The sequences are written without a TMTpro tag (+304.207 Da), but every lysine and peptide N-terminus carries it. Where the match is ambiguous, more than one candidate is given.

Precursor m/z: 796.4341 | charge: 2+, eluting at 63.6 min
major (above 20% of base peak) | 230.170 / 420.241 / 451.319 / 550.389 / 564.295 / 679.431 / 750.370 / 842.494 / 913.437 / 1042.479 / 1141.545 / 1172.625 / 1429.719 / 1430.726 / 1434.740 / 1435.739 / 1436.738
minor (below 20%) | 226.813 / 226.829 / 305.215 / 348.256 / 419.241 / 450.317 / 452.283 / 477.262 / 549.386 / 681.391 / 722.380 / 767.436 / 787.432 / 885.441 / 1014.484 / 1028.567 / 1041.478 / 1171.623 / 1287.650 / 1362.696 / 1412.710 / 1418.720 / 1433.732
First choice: DGSWYEVK
Match confidence: 0.99
Modifications: only the fixed ones; Calculated mass: 1590.8539 Da; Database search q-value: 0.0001; Order not fixed by the main ion series: none
Assignments:
* 1042.479 = b6
* 451.319 = y1
* 420.241 = b1
* 1141.545 = b7
* 550.389 = y2
* 750.370 = b4
* 842.494 = y4
* 913.437 = b5
* 564.295 = b3
* 679.431 = y3
* 1172.625 = y7
* 305.215 = cleaved tag
* 722.380 = a4
* 1028.567 = y5
* 885.441 = a5
* 477.262 = b2
* 1014.484 = a6
* 787.432 = prec-H2O²⁺

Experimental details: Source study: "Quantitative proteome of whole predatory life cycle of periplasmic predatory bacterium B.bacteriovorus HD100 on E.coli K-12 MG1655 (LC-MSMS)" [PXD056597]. The sample is from Bdellovibrio bacteriovorus HD100. Sample details: strain: HD100 and K-12 MG1655; material: cell pellet; genotype: wild type; medium: Ca/HEPES buffer. Proteins were proteolysed with trypsin. The peptides were measured on Orbitrap Fusion Lumos.